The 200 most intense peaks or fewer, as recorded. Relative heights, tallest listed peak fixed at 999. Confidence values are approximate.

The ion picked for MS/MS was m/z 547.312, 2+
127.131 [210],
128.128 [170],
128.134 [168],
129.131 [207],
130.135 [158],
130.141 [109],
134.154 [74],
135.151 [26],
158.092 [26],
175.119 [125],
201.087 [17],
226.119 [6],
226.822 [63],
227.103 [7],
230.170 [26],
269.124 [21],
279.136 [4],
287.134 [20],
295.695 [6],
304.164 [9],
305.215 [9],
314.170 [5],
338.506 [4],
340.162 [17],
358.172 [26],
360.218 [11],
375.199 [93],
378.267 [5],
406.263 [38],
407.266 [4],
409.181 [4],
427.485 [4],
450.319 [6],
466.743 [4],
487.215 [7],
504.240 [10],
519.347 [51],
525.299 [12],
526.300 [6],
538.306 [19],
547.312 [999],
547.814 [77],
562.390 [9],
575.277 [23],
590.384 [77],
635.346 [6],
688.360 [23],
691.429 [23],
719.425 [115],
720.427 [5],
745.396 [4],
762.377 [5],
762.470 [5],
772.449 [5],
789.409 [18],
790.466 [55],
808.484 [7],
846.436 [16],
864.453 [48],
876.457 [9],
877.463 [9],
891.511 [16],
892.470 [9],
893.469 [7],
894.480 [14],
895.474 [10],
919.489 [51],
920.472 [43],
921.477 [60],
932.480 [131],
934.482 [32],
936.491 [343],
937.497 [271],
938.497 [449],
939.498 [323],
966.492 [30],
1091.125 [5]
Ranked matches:
#1 (tmtpro)-TLAEAER | almost certain
Calculated mass: 1092.6100 Da
Bond coverage: 6 of 6
Observed mass: 1092.609 Da
Fragment annotation: 175.119 [y1], 304.164 [y2], 375.199 [y3], 504.240 [y4], 575.277 [y5], 688.360 [y6], 406.263 [b1], 519.347 [b2], 590.384 [b3], 719.425 [b4], 790.466 [b5], 158.092 [y1-NH3], 287.134 [y2-NH3], 358.172 [y3-NH3], 487.215 [y4-NH3], 279.136 [y5-H2O++], 772.449 [b5-H2O], 378.267 [a1], 562.390 [a3], 691.429 [a4], 762.470 [a5], 538.306 [prec-H2O++], 547.312 [prec++], 314.170 [LAE internal], 305.215 [tag ion], 127.131 [reporter], 128.128 [reporter], 128.134 [reporter], 129.131 [reporter], 130.135 [reporter], 130.141 [reporter], 134.154 [reporter], 135.151 [reporter], 407.266 [b1 isotope], 547.814 [prec++ isotope], 720.427 [b4 isotope]

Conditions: Enzymatic digestion was performed using trypsin. Instrument used: Orbitrap Fusion Lumos.